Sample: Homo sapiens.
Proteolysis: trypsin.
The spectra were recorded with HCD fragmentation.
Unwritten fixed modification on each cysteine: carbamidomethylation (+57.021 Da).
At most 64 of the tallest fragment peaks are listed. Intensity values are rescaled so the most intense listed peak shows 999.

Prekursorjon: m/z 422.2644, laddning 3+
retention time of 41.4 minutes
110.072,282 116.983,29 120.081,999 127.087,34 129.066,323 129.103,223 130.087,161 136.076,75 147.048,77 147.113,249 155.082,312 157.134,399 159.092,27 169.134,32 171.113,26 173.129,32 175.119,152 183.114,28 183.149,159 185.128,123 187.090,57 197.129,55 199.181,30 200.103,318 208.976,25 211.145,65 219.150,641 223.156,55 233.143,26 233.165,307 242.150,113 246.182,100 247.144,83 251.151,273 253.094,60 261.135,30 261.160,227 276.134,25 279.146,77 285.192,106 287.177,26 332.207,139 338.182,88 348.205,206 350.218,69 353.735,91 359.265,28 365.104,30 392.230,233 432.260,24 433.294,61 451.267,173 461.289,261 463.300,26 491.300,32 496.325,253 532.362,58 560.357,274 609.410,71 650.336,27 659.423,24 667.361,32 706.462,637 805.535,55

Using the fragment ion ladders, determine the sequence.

Precursor at m/z 422.2644 and 3+, hence neutral mass 1263.771 Da.

The y ladder begins at 19.018 (water plus a proton) and is read from the C-terminus:
y1 147.113: +128.095 = K
y2 246.182: +99.069 = V
y3 359.265: +113.083 = L/I
y4 496.325: +137.060 = H
y5 609.410: +113.085 = L/I
y6 706.462: +97.052 = P
y7 805.535: +99.073 = V
Subtract the last y ion from the whole peptide (MH+): 459.24 = a stretch that the mass alone does not identify

b ions: N-terminus first, starting mass one proton (1.007):
b(n) 129.066: +128.059 = a gap that could be Q, or A + G
b(n) 200.103: +71.037 = A

From b 200.103, y 805.535 and the neutral mass: 260.15 = a gap that could be F + L/I

These singly charged ions give only part of the sequence: <gap 128.059>A<gap 260.15>VPLHLVK. Any L could be I.

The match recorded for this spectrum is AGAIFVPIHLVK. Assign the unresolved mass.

128.059: AG, 128.059 by calculation
260.15: IF, 260.152 by calculation
Whole peptide: calculated 1263.770 Da, measured 1263.771.

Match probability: 0.99
Interpreted peaks: 110.072 Imm-H | 120.081 Imm-F | 129.066 b2 | 129.103 y1-H2O | 130.087 y1-NH3 | 147.113 y1 | 157.134 internal AI-CO | 169.134 internal VP-CO | 183.149 internal PI-CO | 185.128 internal AI | 197.129 internal VP | 200.103 b3 | 211.145 internal PI | 219.150 internal FV-CO | 223.156 internal IH-CO | 233.165 internal IF-CO | 242.150 internal GAI | 246.182 y2 | 247.144 internal FV | 251.151 internal IH | 261.160 internal IF | 348.205 internal PIH | 350.218 internal HLV | 353.735 y6^2 | 359.265 y3 | 461.289 internal PIHL | 463.300 internal IHLV | 496.325 y4 | 560.357 y10-NH3^2 | 609.410 y5 | 706.462 y6 | 805.535 y7